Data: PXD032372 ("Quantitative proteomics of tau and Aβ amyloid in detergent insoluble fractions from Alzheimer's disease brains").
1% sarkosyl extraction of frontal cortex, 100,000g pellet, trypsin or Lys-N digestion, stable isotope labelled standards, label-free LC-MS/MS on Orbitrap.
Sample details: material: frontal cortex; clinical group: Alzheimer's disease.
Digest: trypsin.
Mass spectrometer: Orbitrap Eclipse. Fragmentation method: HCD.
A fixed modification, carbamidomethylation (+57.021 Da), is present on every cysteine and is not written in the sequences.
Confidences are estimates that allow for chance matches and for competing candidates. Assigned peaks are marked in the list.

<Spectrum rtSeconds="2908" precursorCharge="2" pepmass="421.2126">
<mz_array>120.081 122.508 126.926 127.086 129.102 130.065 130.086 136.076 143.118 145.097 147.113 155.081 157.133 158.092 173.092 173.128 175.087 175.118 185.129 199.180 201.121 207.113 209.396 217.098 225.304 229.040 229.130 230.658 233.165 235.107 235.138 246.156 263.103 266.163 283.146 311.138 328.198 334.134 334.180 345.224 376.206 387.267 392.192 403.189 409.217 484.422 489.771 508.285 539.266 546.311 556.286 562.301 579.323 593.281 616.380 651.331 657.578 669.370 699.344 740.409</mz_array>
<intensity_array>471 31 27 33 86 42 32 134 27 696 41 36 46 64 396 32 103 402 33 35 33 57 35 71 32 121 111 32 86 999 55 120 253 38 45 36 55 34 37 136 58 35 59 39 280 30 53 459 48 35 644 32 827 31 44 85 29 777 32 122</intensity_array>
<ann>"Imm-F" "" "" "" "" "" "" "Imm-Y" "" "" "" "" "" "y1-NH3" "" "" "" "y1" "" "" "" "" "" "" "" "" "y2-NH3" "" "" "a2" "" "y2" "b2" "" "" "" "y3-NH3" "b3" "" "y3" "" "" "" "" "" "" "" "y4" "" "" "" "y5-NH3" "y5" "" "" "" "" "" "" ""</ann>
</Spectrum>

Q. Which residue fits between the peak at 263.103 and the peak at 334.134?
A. Spacing 71.031 -> alanine (A), residue mass 71.037.

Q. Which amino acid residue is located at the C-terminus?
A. That is arginine (R).

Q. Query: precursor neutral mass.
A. First m/z − 1.00728, then × 2: 840.411 Da.

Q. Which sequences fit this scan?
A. DFAYVAR 98%

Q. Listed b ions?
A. b2 and b3.

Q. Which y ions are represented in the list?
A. y1, y2, y3, y4 and y5.

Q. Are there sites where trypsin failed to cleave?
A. It has none.

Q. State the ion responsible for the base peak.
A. m/z 235.107 corresponds to a2, i.e. the first 2 residues (DF), charge 1+, minus CO.